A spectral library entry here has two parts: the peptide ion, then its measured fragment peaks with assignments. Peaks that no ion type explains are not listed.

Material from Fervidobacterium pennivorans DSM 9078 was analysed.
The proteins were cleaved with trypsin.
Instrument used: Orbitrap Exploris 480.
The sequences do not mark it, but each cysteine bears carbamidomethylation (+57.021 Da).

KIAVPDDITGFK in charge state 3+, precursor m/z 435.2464
795.383 [31] <y7>;
739.397 [50] <b7>;
680.361 [32] <y6>;
624.374 [9] <b6>;
565.341 [17] <y5>;
452.250 [100] <y4>;
446.730 [12] <y8 2+>;
412.292 [86] <b4>;
395.261 [7] <b4-NH3>;
384.297 [44] <a4>;
351.202 [34] <y3>;
328.114 [44] <internal PDD>;
313.225 [14] <b3>;
294.180 [35] <y2>;
285.230 [6] <a3>;
276.173 [9] <y2-H2O>;
214.191 [12] <a2>;
213.086 [32] <internal PD>;
185.129 [7] <internal IA>;
185.092 [7] <internal PD-CO>;
147.113 [62] <y1>;
130.086 [32] <y1-NH3>;
129.102 [89] <y1-H2O>;
120.081 [100] <F immonium>
Confidence: very strong

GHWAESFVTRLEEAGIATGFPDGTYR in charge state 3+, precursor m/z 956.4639
1454.698 [3] <y14>;
1337.152 [42] <y24 2+>;
1328.644 [8] <y24-NH3 2+>;
1328.140 [3] <y24-H2O 2+>;
1325.658 [5] <y13>;
1254.601 [8] <y12>;
1244.109 [30] <y23 2+>;
1208.591 [13] <y22 2+>;
1199.582 [2] <y22-H2O 2+>;
1144.076 [15] <y21 2+>;
1084.504 [18] <y10>;
1027.026 [3] <y19 2+>;
1013.467 [15] <y9>;
977.487 [4] <y18 2+>;
927.959 [4] <b17 2+>;
912.421 [14] <y8>;
892.444 [5] <b16 2+>;
855.401 [5] <y7>;
835.898 [13] <b15 2+>;
807.384 [5] <b14 2+>;
772.371 [3] <b13 2+ iso1>;
771.870 [3] <b13 2+>;
708.331 [16] <y6>;
707.345 [3] <b12 2+>;
691.306 [3] <y6-NH3>;
668.271 [3] <b6>;
581.243 [5] <b5>;
496.251 [28] <y4>;
452.203 [8] <b4>;
381.167 [27] <b3>;
195.087 [100] <b2>;
177.077 [3] <b2-H2O>;
175.119 [6] <y1>;
167.092 [22] <a2>;
159.091 [4] <W immonium>;
120.081 [8] <F immonium>
Confidence: very strong

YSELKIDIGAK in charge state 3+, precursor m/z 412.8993
857.541 [7] <y8>;
744.460 [8] <y7>;
616.371 [18] <y6>;
537.315 [11] <y10 2+>;
503.280 [9] <y5>;
484.791 [4] <y9-H2O 2+>;
429.278 [6] <y8 2+>;
388.255 [13] <y4>;
275.172 [9] <y3>;
223.107 [5] <a2>;
147.112 [13] <y1>;
136.076 [100] <Y immonium>;
130.086 [6] <y1-NH3>;
129.102 [50] <y1-H2O>
Confidence: very strong

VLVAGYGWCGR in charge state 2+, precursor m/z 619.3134
1138.545 [6] <y10>;
1025.461 [65] <y9>;
926.392 [100] <y8>;
909.374 [3] <y8-NH3>;
855.356 [71] <y7>;
798.335 [15] <y6>;
635.271 [31] <y5>;
578.245 [7] <y4>;
392.170 [5] <y3>;
375.142 [6] <y3-NH3>;
341.218 [5] <internal LVAG>;
312.229 [17] <b3>;
284.197 [4] <internal LVA>;
232.141 [7] <y2>;
228.134 [8] <internal VAG>;
213.160 [100] <b2>;
185.165 [85] <a2>;
175.119 [16] <y1>;
171.113 [13] <internal VA>;
159.092 [3] <W immonium>;
158.093 [3] <y1-NH3>;
143.118 [8] <internal VA-CO>;
136.076 [11] <Y immonium>
Confidence: very strong

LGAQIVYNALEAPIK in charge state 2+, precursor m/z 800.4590
1358.765 [5] <y12>;
1341.740 [5] <y12-NH3>;
1230.710 [42] <y11>;
1117.624 [100] <y10>;
1018.556 [92] <y9>;
855.493 [31] <y8>;
741.452 [16] <y7>;
670.882 [4] <y12-H2O 2+>;
670.414 [15] <y6>;
557.330 [18] <y5>;
483.294 [18] <b5>;
466.265 [7] <b5-NH3>;
455.297 [19] <a5>;
448.217 [6] <internal VYNA>;
428.286 [43] <y4>;
428.216 [4] <internal NALE>;
370.208 [71] <b4>;
357.250 [60] <y3>;
353.181 [8] <b4-NH3>;
349.149 [6] <internal YNA>;
342.214 [16] <a4>;
341.219 [7] <internal QIV>;
313.186 [7] <internal AQI>;
278.114 [5] <internal YN>;
257.124 [37] <internal GAQ>;
250.119 [4] <internal YN-CO>;
242.150 [32] <b3>;
214.155 [12] <a3>;
213.160 [6] <internal IV>;
211.144 [9] <internal PI>;
200.103 [36] <internal AQ>;
185.165 [4] <internal IV-CO>;
183.149 [12] <internal PI-CO>;
171.113 [38] <b2>;
147.113 [19] <y1>;
143.118 [4] <a2>;
136.076 [17] <Y immonium>;
130.086 [5] <y1-NH3>;
129.102 [15] <y1-H2O>;
129.066 [11] <internal GA>
Confidence: very strong